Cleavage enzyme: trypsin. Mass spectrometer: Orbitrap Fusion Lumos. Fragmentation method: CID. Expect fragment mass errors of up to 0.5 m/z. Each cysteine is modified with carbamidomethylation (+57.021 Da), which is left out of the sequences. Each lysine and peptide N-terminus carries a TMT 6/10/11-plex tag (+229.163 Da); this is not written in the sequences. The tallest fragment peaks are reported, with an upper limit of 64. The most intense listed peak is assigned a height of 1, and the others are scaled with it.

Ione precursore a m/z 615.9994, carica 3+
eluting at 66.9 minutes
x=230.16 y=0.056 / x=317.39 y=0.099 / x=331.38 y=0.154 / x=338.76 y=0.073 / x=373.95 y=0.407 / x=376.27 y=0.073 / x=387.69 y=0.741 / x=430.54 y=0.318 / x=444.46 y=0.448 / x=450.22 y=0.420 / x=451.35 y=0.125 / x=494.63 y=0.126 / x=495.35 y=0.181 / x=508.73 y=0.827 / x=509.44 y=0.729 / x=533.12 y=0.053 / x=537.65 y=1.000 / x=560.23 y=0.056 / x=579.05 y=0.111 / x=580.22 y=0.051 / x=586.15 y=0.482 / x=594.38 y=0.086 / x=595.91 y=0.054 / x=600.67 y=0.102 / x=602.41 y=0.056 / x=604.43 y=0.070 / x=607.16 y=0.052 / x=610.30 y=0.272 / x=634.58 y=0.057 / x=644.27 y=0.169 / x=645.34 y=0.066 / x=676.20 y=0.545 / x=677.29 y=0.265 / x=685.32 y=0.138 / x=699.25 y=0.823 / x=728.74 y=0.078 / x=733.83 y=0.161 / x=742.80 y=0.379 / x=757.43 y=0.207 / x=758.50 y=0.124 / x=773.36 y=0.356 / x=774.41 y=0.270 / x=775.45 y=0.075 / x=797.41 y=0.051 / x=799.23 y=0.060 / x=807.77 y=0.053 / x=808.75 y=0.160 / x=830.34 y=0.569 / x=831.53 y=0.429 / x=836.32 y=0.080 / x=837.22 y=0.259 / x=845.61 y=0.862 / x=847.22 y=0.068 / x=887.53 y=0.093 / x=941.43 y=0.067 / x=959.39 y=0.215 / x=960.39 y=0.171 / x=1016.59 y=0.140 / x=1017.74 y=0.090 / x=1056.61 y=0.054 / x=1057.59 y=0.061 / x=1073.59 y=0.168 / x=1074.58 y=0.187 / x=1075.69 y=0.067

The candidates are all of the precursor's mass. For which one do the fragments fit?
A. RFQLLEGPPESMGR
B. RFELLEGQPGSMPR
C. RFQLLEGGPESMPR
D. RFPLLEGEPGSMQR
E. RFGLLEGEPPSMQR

A, which is RFQLLEGPPESMGR. The b and y ion matches total 23 for A, 10 for B, 14 for C, 5 for D and 3 for E.

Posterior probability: 99%
Annotated peaks: b7²⁺ (537.65), b6²⁺ (508.73), b10²⁺ (699.25), y8 (830.34), y6 (676.20), b8²⁺ (586.15), b5²⁺ (444.46), y4 (450.22), b11²⁺ (742.80), y7 (773.36), precursor-H2O³⁺ (610.30), y6 isotope (677.29), y9 (959.39), b4-NH3 (757.43), b3-NH3 (644.27), b7 (1073.59), b11-NH3²⁺ or b11-H2O²⁺ (733.83), b3²⁺ (331.38), b6 (1016.59), y4 isotope (451.35), b4-NH3 isotope (758.50), b5 (887.53), b6 isotope (1017.74), b13²⁺ (836.32), y6²⁺ (338.76), y9-H2O (941.43), b3-NH3 isotope (645.34), b9²⁺ (634.58), b7-NH3 (1056.61), b12²⁺ (807.77)